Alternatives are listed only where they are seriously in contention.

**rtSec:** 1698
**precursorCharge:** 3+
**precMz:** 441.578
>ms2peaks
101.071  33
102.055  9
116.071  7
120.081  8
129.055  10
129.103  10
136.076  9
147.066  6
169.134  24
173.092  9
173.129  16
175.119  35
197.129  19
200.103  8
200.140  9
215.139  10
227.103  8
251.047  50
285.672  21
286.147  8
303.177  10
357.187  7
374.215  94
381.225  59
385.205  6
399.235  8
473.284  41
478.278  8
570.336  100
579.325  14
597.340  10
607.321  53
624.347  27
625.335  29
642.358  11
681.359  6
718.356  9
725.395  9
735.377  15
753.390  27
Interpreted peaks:
101.071  Q immonium
102.055  a1
169.134  int PV-28
175.119  y1
197.129  int PV
200.103  int AQ
215.139  a2
227.103  int PE
285.672  y5^2
303.177  y2
357.187  y3-17
374.215  y3
381.225  b3-18
399.235  b3
473.284  y4
478.278  b4-18
570.336  y5
597.340  y10^2
607.321  b5-18
625.335  b5
725.395  a6
735.377  b6-18
753.390  b6
Matches:
  ELRPEQPVAQR	firm
PTMs: none
Chemical formula: C56H95N19O18
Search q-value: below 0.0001
Protein: LD36178p (gig, Q7K0T0)
Protein positions: 62-72
Taxon: Drosophila melanogaster
Observed mass: 1321.712 Da
Order not shown by the fragments: L2-R3, P4-E5

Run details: The sample was obtained from Drosophila melanogaster. The proteins were cleaved with trypsin. Instrument = Q Exactive; fragmentation = HCD.